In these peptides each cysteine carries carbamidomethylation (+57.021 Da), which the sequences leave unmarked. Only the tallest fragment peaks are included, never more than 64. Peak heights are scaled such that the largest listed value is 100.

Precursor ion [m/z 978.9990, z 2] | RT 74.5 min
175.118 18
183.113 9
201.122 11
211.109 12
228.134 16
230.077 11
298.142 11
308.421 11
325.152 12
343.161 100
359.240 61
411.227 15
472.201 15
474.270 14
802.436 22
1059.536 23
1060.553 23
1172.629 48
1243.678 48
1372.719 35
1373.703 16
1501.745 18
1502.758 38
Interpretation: LNDLEEALQQ(+0.98)AKEDLAR
Reliability: uncertain, 55%
Competing matches: LNDLEEALQ(+0.98)QAKEDLAR [uncertain, 45%]
Same sequence; the site is what is uncertain.
Observed mass: 1955.983 Da
Marked peaks (first sequence):
mz,ion
175.118,y1
359.240,y3
474.270,y4
802.436,y7
1059.536,y9
1172.629,y10
1243.678,y11
1372.719,y12
1501.745,y13
228.134,b2
343.161,b3
211.109,b2-NH3
325.152,b3-H2O
230.077,internal ND
472.201,internal NDLE

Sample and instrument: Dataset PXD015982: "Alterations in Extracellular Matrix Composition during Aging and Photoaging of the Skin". Organism(s): Homo sapiens. Experimental condition: material: skin, forearm (sun-exposed); extract: insoluble ECM fraction (CNBr digest). Peptides were produced with trypsin as the protease. These spectra were measured on LTQ Orbitrap Velos.